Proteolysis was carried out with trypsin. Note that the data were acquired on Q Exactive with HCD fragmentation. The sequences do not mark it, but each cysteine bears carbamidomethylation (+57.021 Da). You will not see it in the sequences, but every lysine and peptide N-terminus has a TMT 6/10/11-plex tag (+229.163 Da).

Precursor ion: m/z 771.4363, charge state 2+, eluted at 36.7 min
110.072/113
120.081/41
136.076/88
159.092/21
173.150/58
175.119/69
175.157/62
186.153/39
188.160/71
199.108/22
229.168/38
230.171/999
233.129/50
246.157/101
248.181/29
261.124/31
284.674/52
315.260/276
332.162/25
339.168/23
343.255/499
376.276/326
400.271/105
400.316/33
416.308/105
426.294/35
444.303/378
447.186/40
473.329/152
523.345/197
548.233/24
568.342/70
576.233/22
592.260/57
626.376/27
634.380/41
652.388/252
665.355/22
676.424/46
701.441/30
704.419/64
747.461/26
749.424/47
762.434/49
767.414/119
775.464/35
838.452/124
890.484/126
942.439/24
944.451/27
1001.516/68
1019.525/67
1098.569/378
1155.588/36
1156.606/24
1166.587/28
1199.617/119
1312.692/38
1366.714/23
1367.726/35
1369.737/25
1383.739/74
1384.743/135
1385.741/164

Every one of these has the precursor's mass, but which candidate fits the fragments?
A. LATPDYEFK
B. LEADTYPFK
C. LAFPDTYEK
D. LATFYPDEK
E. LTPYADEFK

Final answer: E, LTPYADEFK. The number of matched b and y ions is 8 for A, 6 for B, 4 for C, 4 for D and 15 for E.

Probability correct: 99%
Matched peaks: 376.276 [y1], 523.345 [y2], 652.388 [y3], 767.414 [y4], 838.452 [y5], 1001.516 [y6], 1098.569 [y7], 1199.617 [y8], 343.255 [b1], 444.303 [b2], 704.419 [b4], 775.464 [b5], 890.484 [b6], 1019.525 [b7], 1166.587 [b8], 634.380 [y3-18], 426.294 [b2-18], 315.260 [a1], 416.308 [a2], 676.424 [a4], 747.461 [a5], 762.434 [prec-18^2+], 199.108 [internal TP], 233.129 [internal PY-28], 261.124 [internal PY], 332.162 [internal PYA], 447.186 [internal PYAD], 576.233 [internal PYADE], 120.081 [imm. F], 136.076 [imm. Y], 230.171 [cleaved tag]